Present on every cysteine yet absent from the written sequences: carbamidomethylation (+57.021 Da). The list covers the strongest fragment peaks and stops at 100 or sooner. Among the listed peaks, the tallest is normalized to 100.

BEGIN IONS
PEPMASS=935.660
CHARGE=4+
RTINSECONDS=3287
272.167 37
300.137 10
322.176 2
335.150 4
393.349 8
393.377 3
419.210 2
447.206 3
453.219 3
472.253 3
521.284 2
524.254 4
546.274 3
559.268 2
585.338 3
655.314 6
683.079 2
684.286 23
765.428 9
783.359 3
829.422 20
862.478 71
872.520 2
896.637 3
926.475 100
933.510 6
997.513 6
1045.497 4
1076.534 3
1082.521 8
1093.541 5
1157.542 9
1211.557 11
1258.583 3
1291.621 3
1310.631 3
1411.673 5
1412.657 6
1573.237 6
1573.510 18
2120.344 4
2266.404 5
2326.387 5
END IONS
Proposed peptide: QIPMAFVCDKDRDCSDGEDELTCAPPM[+15.9949]IAEPR
Assignment confidence: 90%
PTMs: oxidation on M27; Formula: C153H243N43O56S5; Measured neutral mass: 3738.611 Da; Order not shown by the fragments: Q1-L21, P26-M27, A29-E30, P31-R32
Peak labels:
y2	272.167
y4	472.253
y5	585.338
y7	829.422
y8	926.475
y9	997.513
y10	1157.542
y11	1258.583
y7-CH4SO	765.428
y8-CH4SO	862.478
y9-CH4SO	933.510
y10-CH4SO	1093.541
b3-NH3	322.176
b4-NH3	453.219
b5-NH3	524.254
int(PMA)	300.137
int(PMAF)	447.206
int(PMAFV)	546.274
int(PPM[+15.9949]IAE)	655.314

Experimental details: Taxon: Schistosoma mansoni. The sample: material: esophageal fragment; time: adult, 45 days after mouse infection. The digest was prepared with trypsin.